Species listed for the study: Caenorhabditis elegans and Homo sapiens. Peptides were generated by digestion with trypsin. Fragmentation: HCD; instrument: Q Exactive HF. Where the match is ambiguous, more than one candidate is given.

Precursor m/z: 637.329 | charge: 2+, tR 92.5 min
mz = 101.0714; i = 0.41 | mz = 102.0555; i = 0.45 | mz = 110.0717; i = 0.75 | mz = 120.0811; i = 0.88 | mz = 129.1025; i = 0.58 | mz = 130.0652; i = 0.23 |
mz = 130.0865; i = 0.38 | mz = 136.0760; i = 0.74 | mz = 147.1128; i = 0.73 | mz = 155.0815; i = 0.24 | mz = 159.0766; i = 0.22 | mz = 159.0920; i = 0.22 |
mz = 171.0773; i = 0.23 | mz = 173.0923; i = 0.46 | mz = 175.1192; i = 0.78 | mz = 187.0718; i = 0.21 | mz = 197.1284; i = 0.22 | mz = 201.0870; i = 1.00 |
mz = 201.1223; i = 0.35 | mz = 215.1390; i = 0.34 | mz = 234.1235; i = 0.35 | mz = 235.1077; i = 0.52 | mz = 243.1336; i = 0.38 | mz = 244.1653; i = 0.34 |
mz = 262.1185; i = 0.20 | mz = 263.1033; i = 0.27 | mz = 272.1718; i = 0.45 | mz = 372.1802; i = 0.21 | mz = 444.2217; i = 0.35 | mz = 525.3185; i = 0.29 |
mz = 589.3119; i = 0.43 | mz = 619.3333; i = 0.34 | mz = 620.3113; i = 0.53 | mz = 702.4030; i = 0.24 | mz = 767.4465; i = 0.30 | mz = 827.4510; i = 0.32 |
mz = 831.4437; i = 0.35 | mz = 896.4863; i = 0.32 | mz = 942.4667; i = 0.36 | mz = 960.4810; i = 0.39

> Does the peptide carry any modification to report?
Affirmative: oxidation on M8.

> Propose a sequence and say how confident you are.
- AEIEEIAM(ox)VPR - 0.99

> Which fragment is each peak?
* 102.06 = imm. E
* 173.09 = a2
* 175.12 = y1
* 201.09 = b2
* 272.17 = y2
* 525.32 = y5-CH4SO
* 589.31 = y5
* 702.40 = y6
* 767.45 = y7-CH4SO
* 831.44 = y7
* 896.49 = y8-CH4SO
* 942.47 = y8-H2O
* 960.48 = y8

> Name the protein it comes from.
DNA-directed RNA polymerase II subunit RPB1 (ama-1, P16356, Caenorhabditis elegans), residues 507 to 517.

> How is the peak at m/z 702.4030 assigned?
That peak, m/z 702.4030, is y6: the last 6 residues (IAMVPR), charge 1+.

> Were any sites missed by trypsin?
None were missed.